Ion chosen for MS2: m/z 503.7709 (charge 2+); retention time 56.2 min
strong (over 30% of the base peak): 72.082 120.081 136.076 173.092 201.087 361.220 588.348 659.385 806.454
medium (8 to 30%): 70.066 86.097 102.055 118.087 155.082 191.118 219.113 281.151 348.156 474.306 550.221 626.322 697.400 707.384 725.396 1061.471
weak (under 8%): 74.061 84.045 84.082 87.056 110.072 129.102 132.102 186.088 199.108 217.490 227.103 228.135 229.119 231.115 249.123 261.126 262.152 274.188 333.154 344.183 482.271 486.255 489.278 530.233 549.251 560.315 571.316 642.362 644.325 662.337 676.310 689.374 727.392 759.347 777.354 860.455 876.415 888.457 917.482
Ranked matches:
1. AEFANISRV (99%)
Calculated mass: 1005.5243 Da | Precursor error: +2.9 ppm | Bond coverage: 7 of 8 | Taxon: Homo sapiens | Precursor neutral mass: 1005.527 Da | Order taken from the database: A1-E2
Peak annotations:
72.082: Imm-V
84.045: Imm-E-H2O
86.097: Imm-L/I
87.056: Imm-N
102.055: Imm-E
118.087: y1
120.081: Imm-F
173.092: a2
186.088: int. AN
191.118: int. FA-CO
201.087: b2
219.113: int. FA
228.135: int. NI
274.188: y2
333.154: int. FAN
348.156: b3
361.220: y3
474.306: y4
571.316: y5-NH3
588.348: y5
642.362: y6-NH3
659.385: y6
806.454: y7
917.482: y8-H2O

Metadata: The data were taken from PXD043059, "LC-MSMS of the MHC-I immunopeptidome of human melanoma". The sample is from Homo sapiens. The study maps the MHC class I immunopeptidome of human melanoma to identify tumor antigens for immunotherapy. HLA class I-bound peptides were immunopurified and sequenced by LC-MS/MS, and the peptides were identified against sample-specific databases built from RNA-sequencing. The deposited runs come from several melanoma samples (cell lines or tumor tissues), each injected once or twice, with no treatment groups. Tissue or cell lysis in CHAPS buffer, MHC I immunoprecipitation with W6/32 antibody beads, acid elution, C18 stage-tip peptide isolation; nanoLC-MS/MS on Orbitrap (Q Exactive HF / HF-X), positive mode, data-dependent acquisition. Experimental condition: extract: MHC class I immunoprecipitated peptides. Keep in mind that nobody digested this sample with a protease before measuring it.